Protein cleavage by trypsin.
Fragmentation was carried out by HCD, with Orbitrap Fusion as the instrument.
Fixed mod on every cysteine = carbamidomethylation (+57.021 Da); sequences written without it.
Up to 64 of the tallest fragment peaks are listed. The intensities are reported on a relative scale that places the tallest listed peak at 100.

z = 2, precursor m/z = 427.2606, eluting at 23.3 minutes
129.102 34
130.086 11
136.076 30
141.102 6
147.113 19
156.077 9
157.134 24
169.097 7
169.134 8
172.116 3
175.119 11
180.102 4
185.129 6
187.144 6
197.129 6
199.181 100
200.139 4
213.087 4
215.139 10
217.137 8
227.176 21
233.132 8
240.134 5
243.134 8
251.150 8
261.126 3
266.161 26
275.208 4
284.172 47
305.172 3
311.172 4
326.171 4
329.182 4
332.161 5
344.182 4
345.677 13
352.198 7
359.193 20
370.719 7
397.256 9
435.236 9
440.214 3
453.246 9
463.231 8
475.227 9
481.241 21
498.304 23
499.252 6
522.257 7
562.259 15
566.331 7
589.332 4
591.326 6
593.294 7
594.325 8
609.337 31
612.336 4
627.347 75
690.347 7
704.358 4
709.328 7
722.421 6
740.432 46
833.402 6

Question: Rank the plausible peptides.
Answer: LLETLHK
Confidence: 99%
Could also be: nothing close

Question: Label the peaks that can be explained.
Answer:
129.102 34 y1-H2O+
130.086 11 y1-NH3+
136.076 30 none
141.102 6 none
147.113 19 y1+
156.077 9 none
157.134 24 none
169.097 7 none
169.134 8 none
172.116 3 none
175.119 11 none
180.102 4 none
185.129 6 none
187.144 6 internal-TL-CO
197.129 6 internal-TL-H2O
199.181 100 a2+
200.139 4 none
213.087 4 none
215.139 10 internal-TL
217.137 8 none
227.176 21 b2+
233.132 8 none
240.134 5 none
243.134 8 internal-LE
251.150 8 internal-LH
261.126 3 none
266.161 26 y2-H2O+
275.208 4 none
284.172 47 y2+
305.172 3 y5-H2O++
311.172 4 none
326.171 4 internal-LET-H2O
329.182 4 none
332.161 5 none
344.182 4 internal-LET
345.677 13 none
352.198 7 internal-TLH
359.193 20 none
370.719 7 y6++
397.256 9 y3+
435.236 9 none
440.214 3 none
453.246 9 none
463.231 8 none
475.227 9 none
481.241 21 internal-ETLH
498.304 23 y4+
499.252 6 none
522.257 7 none
562.259 15 none
566.331 7 none
589.332 4 none
591.326 6 none
593.294 7 none
594.325 8 none
609.337 31 y5-H2O+
612.336 4 none
627.347 75 y5+
690.347 7 none
704.358 4 none
709.328 7 none
722.421 6 y6-H2O+
740.432 46 y6+
833.402 6 none
Looks chimeric with: AKEIQFSDNAR (3+), giving y1+ 175.12, b2+ 200.14, b3+ 329.18, y4+ 475.23, y5+ 562.26, y6+ 709.33